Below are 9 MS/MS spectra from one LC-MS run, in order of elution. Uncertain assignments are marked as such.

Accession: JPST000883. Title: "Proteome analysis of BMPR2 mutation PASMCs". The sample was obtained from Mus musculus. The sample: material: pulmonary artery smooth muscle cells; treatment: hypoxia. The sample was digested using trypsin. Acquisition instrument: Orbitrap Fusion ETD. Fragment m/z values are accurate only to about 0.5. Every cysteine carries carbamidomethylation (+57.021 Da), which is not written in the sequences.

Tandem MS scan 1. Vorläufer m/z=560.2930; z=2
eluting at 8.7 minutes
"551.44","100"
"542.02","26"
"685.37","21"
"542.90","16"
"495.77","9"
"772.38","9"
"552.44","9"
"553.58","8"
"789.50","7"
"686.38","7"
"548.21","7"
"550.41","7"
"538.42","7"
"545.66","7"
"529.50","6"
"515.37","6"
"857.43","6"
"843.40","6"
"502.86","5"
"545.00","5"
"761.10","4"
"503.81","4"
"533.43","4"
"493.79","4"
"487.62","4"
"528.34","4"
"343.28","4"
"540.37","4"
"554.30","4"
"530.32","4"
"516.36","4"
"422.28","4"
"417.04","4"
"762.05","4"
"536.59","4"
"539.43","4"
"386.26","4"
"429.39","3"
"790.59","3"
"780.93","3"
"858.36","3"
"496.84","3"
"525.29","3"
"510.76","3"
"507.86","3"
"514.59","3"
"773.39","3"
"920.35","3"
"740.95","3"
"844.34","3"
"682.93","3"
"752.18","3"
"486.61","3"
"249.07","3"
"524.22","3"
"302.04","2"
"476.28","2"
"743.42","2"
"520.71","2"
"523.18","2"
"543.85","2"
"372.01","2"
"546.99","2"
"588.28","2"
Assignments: none
Best candidate: unknown

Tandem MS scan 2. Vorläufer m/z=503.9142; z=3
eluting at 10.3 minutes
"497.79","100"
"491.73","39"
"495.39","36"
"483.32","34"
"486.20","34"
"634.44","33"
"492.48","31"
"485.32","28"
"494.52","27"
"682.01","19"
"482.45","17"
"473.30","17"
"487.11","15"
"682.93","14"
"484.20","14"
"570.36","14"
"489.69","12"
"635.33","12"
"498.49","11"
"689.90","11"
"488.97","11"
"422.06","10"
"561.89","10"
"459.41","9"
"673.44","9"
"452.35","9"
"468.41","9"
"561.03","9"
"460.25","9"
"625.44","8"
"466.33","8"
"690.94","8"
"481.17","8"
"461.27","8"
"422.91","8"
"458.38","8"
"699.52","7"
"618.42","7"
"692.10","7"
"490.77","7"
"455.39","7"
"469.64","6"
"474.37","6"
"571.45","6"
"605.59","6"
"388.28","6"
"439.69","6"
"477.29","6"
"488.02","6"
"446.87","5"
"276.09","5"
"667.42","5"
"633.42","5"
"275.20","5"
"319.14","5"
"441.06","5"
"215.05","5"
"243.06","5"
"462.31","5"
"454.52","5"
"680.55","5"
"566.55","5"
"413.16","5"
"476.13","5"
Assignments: none
Best candidate: not identified

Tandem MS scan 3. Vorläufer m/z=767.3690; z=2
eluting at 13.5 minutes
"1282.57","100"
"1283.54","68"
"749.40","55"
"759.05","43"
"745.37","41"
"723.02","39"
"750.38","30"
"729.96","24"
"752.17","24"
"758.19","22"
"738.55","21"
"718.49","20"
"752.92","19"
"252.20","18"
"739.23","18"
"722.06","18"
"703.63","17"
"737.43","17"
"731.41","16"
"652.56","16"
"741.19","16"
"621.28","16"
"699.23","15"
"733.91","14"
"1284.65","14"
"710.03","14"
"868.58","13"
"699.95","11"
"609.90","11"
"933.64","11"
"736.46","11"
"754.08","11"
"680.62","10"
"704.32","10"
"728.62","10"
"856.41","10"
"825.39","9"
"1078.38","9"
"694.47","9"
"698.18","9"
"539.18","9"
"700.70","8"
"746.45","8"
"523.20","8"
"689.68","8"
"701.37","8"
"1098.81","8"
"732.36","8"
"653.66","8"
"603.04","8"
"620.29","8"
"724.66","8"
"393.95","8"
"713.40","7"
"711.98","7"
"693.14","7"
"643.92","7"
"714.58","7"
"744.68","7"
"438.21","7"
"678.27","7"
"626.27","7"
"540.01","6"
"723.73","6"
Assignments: 252.20 -> b2, 643.92 -> b12 2+, 678.27 -> b6, 694.47 -> b13 2+, 758.19 -> precursor-H2O 2+, 856.41 -> y8, 1282.57 -> y12, 1283.54 -> y12 isotope
Best candidate: HNPSNQSYTLSGTK
Certainty: low

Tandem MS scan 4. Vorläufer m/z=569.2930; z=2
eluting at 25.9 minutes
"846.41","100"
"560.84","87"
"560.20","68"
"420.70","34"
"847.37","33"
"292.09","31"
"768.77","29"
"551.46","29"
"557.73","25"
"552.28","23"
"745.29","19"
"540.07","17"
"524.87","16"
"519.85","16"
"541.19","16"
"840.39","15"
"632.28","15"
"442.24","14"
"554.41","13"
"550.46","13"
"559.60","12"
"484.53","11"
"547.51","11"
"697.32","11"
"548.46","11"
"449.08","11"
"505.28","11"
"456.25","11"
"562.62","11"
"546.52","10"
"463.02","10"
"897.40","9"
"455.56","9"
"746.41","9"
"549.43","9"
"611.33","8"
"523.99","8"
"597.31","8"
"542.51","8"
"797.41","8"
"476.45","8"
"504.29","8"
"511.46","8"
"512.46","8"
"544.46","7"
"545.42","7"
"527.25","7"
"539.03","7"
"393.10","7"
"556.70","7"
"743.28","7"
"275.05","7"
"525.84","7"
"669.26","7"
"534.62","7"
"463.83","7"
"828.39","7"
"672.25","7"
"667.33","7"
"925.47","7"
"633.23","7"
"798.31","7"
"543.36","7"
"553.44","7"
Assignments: 275.05 -> b2-NH3, 292.09 -> b2, 393.10 -> b3, 560.20 -> precursor-H2O 2+, 632.28 -> y5, 633.23 -> y5 isotope, 745.29 -> y6, 746.41 -> y6 isotope, 828.39 -> y7-H2O, 846.41 -> y7, 847.37 -> y7 isotope
Best candidate: YQTIEENIK
Certainty: low

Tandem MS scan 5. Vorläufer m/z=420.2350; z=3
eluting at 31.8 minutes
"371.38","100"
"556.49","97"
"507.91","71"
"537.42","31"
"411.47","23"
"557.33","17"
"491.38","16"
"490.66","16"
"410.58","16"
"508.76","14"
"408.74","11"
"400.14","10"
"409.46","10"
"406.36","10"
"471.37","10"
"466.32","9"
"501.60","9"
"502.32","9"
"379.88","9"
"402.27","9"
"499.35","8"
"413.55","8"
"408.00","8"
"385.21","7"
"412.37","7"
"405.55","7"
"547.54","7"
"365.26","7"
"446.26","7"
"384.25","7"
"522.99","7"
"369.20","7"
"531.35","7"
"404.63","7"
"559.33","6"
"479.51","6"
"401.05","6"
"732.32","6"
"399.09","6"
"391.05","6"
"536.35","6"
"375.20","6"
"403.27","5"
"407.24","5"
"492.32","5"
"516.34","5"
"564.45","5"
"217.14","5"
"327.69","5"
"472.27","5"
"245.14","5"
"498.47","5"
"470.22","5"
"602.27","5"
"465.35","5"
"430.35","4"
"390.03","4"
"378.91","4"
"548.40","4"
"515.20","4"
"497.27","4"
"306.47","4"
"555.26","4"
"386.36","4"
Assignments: 217.14 -> a2, 245.14 -> b2, 371.38 -> y10 3+, 402.27 -> a4, 406.36 -> y7-H2O 2+, 430.35 -> b4, 507.91 -> y9 2+, 531.35 -> y4, 556.49 -> y10 2+, 602.27 -> y5
Best candidate: FPGQLNADLRK
Certainty: moderate

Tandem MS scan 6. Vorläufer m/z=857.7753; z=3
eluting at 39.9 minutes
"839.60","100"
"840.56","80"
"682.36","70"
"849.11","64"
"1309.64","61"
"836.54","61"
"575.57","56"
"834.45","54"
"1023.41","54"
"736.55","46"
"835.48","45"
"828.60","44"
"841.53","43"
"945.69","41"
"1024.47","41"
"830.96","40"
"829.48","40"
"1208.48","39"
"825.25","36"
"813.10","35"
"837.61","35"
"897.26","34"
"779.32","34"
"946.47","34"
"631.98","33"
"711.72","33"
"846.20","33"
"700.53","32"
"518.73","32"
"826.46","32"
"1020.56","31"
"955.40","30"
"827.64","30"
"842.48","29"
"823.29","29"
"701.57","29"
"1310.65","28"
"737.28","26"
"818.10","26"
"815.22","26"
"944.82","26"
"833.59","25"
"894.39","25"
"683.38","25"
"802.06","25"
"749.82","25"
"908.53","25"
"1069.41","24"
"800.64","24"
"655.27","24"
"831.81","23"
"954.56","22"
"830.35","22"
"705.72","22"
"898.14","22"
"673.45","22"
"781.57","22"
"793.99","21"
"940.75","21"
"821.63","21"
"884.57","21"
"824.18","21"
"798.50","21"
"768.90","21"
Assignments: none
Best candidate: no reliable match

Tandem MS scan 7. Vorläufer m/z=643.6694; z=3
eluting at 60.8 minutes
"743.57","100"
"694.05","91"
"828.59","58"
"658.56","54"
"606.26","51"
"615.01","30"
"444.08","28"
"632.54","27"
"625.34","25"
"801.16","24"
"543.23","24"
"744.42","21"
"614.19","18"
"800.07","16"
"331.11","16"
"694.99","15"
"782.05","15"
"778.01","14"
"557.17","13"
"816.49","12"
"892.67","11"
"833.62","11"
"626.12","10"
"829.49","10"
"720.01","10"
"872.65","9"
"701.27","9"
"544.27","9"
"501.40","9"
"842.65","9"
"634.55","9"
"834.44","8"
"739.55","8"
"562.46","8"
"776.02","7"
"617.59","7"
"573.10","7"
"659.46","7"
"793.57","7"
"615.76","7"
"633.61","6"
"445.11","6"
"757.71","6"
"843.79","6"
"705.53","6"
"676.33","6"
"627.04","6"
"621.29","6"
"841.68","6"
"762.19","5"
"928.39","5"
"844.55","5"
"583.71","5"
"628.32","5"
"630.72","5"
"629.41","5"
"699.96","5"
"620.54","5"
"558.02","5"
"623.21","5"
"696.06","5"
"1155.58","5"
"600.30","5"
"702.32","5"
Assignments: none
Best candidate: no reliable match

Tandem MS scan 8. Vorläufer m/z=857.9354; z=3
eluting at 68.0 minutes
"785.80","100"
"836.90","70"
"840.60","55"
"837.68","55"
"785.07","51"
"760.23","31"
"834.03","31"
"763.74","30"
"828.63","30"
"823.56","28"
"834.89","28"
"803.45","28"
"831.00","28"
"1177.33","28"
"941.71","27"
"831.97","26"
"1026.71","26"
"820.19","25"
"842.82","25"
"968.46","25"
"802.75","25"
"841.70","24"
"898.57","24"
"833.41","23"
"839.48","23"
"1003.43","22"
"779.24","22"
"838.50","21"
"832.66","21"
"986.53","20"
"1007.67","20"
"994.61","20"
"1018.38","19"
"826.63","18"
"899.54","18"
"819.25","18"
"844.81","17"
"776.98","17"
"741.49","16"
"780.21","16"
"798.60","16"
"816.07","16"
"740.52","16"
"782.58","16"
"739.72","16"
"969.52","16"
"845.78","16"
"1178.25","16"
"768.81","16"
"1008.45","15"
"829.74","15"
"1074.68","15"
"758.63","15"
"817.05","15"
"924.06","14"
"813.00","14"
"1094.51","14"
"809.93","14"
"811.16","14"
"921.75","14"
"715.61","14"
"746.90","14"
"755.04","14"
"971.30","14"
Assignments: none
Best candidate: not identified

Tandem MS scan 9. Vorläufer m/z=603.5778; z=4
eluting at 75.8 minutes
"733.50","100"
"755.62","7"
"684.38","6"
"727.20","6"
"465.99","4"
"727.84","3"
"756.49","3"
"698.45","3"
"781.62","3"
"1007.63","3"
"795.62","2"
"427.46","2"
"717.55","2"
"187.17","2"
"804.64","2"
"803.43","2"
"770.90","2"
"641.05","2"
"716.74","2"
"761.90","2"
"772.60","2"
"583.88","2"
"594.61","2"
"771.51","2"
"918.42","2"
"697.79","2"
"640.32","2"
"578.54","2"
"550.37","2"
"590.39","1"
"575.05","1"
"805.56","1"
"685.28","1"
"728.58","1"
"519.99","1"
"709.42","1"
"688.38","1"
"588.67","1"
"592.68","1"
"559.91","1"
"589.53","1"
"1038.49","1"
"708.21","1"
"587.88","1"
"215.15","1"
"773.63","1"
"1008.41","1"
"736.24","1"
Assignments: none
Best candidate: none found